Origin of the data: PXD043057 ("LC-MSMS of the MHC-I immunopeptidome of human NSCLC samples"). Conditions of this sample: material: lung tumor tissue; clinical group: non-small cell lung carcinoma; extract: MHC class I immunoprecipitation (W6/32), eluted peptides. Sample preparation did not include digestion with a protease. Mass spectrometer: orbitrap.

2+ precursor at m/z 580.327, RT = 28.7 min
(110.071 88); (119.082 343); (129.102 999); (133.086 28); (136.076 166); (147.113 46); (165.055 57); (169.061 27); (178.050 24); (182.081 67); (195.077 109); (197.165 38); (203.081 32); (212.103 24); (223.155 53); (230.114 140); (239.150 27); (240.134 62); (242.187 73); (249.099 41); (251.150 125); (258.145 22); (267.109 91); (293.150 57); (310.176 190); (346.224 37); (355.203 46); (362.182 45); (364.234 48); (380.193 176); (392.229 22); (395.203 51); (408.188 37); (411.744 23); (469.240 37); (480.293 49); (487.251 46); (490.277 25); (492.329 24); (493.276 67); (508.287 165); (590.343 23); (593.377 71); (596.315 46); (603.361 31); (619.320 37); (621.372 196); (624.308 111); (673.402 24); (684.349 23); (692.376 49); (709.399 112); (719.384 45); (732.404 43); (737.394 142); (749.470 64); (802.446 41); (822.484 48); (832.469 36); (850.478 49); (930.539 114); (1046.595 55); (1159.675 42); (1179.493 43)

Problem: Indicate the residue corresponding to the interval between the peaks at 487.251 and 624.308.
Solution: A residue mass of 137.059, that of histidine (H), matches the observed gap of 137.057.

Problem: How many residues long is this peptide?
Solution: 9 residues long.

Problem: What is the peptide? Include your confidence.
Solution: TQKEHLLKY
Probability: 0.99

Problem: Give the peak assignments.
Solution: {"y1": 182.081, "y2": 310.176, "y5": 673.402, "y6": 802.446, "y7": 930.539, "b2": 230.114, "b4": 487.251, "b5": 624.308, "b6": 737.394, "b7": 850.478, "y2-NH3": 293.150, "b2-H2O": 212.103, "b4-H2O": 469.240, "b6-H2O": 719.384, "b7-H2O": 832.469, "a5": 596.315, "a6": 709.399, "a7": 822.484, "internal EHL-H2O": 362.182, "internal HLL": 364.234, "internal EHL": 380.193, "internal KEH": 395.203, "internal HLLK": 492.329, "internal EHLL": 493.276, "internal KEHL": 508.287, "H immonium": 110.071, "Y immonium": 136.076}

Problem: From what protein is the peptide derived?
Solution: WD repeat-containing protein 1 (WDR1, O75083), residues 88 to 96.

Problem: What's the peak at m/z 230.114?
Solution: The peak at m/z 230.114 is b2: the first 2 residues (TQ), charge 1+.

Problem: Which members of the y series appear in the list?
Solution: y1, y2, y5, y6 and y7.